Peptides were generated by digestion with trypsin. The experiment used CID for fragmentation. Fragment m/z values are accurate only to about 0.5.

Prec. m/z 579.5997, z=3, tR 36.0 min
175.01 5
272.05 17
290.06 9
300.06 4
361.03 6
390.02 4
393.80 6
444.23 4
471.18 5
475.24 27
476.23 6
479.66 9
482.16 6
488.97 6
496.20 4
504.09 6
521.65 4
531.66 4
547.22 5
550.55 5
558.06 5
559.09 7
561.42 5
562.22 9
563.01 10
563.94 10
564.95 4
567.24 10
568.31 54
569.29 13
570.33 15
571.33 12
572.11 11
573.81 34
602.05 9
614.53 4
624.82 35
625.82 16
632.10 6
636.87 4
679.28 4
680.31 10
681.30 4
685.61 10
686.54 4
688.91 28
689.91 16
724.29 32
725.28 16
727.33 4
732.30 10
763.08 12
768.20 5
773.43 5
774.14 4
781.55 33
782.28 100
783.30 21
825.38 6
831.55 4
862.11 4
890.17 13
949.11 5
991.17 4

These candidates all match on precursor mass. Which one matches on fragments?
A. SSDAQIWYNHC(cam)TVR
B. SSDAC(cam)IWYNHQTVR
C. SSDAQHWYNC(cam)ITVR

SSDAQIWYNHC(cam)TVR, choice A.

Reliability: firm, 99%
Marked peaks: 393.80 is y6²⁺ | 475.24 is y7²⁺ | 568.31 is y8²⁺ | 624.82 is y9²⁺ | 688.91 is y10²⁺ | 724.29 is y11²⁺ | 825.38 is y13²⁺ | 290.06 is b3 | 361.03 is b4 | 732.30 is b12²⁺ | 272.05 is b3-H2O | 471.18 is b5-H2O | 602.05 is b10²⁺ or b6 | 781.55 is b13²⁺ or y12²⁺ | 573.81 is p-H2O³⁺